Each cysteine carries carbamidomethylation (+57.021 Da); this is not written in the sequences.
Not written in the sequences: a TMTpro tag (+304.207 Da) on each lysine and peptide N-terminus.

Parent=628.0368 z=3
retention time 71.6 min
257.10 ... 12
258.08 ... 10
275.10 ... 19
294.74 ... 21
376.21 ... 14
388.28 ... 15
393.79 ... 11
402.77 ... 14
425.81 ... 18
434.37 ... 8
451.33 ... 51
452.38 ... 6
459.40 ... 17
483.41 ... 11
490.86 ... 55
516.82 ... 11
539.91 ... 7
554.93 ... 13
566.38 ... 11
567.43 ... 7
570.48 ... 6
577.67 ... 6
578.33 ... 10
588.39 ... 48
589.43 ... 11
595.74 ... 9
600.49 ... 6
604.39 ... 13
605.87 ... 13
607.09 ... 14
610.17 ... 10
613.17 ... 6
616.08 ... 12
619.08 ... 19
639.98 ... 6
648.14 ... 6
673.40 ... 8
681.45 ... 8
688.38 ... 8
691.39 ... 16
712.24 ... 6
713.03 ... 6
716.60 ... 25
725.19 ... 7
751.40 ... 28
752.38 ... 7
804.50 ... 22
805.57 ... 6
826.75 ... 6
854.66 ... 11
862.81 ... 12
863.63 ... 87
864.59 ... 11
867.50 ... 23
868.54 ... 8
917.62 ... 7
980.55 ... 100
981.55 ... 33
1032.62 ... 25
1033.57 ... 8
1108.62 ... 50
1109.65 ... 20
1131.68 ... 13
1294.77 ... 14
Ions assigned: y1 +K = 451.33, y2 +H = 588.39, y2^2 = 294.74, y3 +Y = 751.40, y4^2 +V = 425.81, y5^2 +D = 483.41, y6^2 +I = 539.91, y8^2 +SI = 639.98, b3 +ALN[Deamidated] = 604.39, b4 +S = 691.39, b5 +I = 804.50, b5^2 = 402.77, b6 +I = 917.62, b6^2 = 459.40, b7 +D = 1032.62, b7^2 = 516.82, b8 +V = 1131.68, b8^2 = 566.38, b9 +Y = 1294.77, b9^2 = 648.14, b10^2 +H = 716.60, y1-NH3 = 434.37, y2-H2O = 570.48, y9-H2O^2 = 688.38, b4-H2O = 673.40, b5-H2O^2 = 393.79, b1 or y3^2 = 376.21, y1 isotope = 452.38, y2 isotope = 589.43, y3 isotope = 752.38, b5 isotope = 805.57, b7 isotope = 1033.57
Suggested sequence: ALN[Deamidated]SIIDVYHK [very likely, 95%]
Theoretical neutral mass: 1881.0857 Da
Precursor mass error: +1.5 ppm
Explained intensity: 43%
Bond coverage: 8 of 10
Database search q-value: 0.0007
Observed mass: 1881.089 Da

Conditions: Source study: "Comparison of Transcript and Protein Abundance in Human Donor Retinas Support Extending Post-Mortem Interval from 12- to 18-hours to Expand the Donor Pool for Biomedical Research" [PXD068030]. Sampled organism(s): Homo sapiens. Proteins were subjected to digestion with trypsin. Instrument: Orbitrap Eclipse (fragmentation by CID). Low-resolution MS/MS; allow 0.5 m/z on fragment masses.